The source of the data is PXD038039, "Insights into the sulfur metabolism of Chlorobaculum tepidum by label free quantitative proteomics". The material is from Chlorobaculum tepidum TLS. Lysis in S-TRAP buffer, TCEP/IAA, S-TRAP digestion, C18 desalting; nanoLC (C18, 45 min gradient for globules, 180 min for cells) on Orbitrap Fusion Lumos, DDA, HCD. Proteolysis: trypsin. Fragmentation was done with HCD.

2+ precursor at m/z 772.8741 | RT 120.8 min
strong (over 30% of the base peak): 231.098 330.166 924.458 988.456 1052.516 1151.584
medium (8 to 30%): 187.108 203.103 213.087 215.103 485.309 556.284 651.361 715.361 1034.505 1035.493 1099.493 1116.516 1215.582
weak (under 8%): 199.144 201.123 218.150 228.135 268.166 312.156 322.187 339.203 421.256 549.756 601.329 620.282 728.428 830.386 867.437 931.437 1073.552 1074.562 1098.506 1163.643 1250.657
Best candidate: TEVVQGTDFM(ox)VFR
Probability: 0.99
PTMs: oxidation on M10; Chemical formula: C68H105N17O22S; Bonds covered: 9 of 12; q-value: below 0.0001; Measured neutral mass: 1543.734 Da; Order taken from the database: T1-E2, F9-M10, F12-R13
Fragment annotation:
mz,ion
322.187,y2
421.256,y3
931.437,y7
988.456,y8
1116.516,y9
1215.582,y10
231.098,b2
330.166,b3
715.361,b7
830.386,b8
651.361,y5-CH4SO
867.437,y7-CH4SO
924.458,y8-CH4SO
1052.516,y9-CH4SO
1098.506,y9-H2O
1099.493,y9-NH3
549.756,y9-H2O^2+
1151.584,y10-CH4SO
1250.657,y11-CH4SO
213.087,b2-H2O
312.156,b3-H2O
203.103,a2
199.144,int VV
228.135,int VQ